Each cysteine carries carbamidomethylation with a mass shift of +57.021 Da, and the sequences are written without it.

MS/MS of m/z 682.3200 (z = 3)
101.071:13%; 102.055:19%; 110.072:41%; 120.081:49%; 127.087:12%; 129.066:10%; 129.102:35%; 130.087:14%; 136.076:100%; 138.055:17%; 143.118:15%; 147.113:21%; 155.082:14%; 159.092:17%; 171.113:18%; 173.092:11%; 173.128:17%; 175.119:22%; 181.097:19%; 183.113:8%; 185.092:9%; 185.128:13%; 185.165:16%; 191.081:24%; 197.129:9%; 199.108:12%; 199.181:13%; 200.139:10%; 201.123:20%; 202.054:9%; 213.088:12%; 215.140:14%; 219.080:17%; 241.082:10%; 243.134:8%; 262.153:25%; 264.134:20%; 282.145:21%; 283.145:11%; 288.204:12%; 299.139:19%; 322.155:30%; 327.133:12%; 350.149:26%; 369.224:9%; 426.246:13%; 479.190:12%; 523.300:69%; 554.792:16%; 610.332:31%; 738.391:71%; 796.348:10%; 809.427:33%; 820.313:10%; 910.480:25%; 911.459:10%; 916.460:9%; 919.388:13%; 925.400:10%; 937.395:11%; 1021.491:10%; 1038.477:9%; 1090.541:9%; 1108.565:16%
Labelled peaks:
101.071 int AG-28
102.055 imm(E)
127.087 int PG-28
129.066 int AG
136.076 imm(Y)
155.082 int PG
159.092 imm(W)
171.113 int PT-28
173.092 int TA
173.128 int TV-28
175.119 y1
181.097 int PT-18
183.113 int TV-18
185.092 int SP
197.129 int VP
199.108 int PT
201.123 int TV
262.153 y5^2+
322.155 a2
350.149 b2
369.224 y3
426.246 y4
479.190 b3
523.300 y5
554.792 y12^2+
610.332 y6
738.391 y8
809.427 y9
820.313 b6-18
910.480 y10
919.388 b7-18
937.395 b7
Best match: YWEEETVPTTAGASPGPPR [90%]
Theoretical neutral mass: 2043.9538 Da
Bond coverage: 11 of 18

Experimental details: The analysed material came from Homo sapiens. The sample: material: prostate tissue, formalin-fixed paraffin-embedded; method: Super-SILAC spike-in standard, SAX fractionation, Q Exactive; extract: whole cell protein extract, FASP digest. Digestion: trypsin. Fragmentation technique: HCD.